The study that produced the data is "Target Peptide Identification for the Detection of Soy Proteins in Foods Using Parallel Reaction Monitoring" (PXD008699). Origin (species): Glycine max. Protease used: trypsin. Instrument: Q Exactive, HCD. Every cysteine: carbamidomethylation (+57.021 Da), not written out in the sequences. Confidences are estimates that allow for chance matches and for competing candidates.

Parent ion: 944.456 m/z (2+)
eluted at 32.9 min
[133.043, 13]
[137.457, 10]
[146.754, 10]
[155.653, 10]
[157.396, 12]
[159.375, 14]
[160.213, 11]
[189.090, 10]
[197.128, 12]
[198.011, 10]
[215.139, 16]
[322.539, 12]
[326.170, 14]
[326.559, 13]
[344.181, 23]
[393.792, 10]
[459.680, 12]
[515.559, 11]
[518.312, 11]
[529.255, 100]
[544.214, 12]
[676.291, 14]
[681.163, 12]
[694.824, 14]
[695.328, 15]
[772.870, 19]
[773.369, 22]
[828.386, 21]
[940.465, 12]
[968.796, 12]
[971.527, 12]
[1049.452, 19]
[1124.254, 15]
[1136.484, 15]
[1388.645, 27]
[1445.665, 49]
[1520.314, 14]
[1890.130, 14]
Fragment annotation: 197.128: b2-H2O, 215.139: b2, 326.170: b3-H2O, 344.181: b3, 694.824: y11++, 695.328: y11++ isotope, 772.870: y13++, 773.369: y13++ isotope, 828.386: y14-H2O++, 1388.645: y11, 1445.665: y12
Candidate peptides:
1. LTEVGPDDDEKSWLQR [90%]
Elemental formula: C81H126N22O30 | Monoisotopic mass: 1886.9010 Da | Intensity explained: 36% | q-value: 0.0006 | Measured neutral mass: 1886.897 Da